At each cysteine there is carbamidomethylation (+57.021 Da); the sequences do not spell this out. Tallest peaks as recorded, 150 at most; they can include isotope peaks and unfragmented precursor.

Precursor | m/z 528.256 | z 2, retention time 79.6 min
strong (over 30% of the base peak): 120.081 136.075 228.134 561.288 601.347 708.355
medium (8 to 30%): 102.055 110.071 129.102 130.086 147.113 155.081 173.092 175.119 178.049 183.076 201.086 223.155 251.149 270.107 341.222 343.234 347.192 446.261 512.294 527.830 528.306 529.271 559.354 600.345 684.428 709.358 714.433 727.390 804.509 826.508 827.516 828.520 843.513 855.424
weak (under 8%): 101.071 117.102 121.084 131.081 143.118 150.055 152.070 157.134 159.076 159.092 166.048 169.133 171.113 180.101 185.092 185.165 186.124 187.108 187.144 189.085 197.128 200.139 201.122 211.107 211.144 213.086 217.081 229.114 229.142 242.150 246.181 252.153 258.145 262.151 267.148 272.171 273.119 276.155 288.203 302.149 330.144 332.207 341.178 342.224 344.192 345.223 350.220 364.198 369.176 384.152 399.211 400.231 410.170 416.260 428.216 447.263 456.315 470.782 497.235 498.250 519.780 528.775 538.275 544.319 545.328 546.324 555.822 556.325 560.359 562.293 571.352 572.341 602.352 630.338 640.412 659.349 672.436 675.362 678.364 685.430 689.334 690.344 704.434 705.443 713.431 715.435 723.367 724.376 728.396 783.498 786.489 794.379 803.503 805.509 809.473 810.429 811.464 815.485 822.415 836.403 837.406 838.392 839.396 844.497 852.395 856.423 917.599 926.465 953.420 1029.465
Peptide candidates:
1. EAFFDVAEK [confident, 99%]
Mods: none; Calculated mass: 1054.4971 Da; Matched intensity: 32%; Bond coverage: 8 of 8; Precursor neutral mass: 1054.497 Da
Explained peaks: 102.055 = a1, 120.081 = F immonium, 121.084 = F immonium 13C, 129.102 = y1-H2O, 130.086 = y1-NH3, 147.113 = y1, 173.092 = a2, 183.076 = b2-H2O, 201.086 = b2, 258.145 = y2-H2O, 276.155 = y2, 330.144 = b3-H2O, 347.192 = y3, 410.170 = int FFD, 428.216 = y7^2, 446.261 = y4, 447.263 = y4 13C, 561.288 = y5, 562.293 = y5 13C, 708.355 = y6, 709.358 = y6 13C, 838.392 = y7-NH3, 839.396 = y7-NH3 13C, 855.424 = y7, 856.423 = y7 13C, 926.465 = y8
Another precursor seems to contribute: TGNVLDIPVK/2 at m/z 528.31, with 159.076 = b2, 246.181 = y2, 273.119 = b3, 343.234 = y3, 456.315 = y4, 684.428 = y6, 783.498 = y7

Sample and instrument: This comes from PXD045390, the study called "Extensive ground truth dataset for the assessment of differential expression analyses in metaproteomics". Protein cleavage by trypsin. Spectra were recorded on Orbitrap Exploris 480 using HCD fragmentation.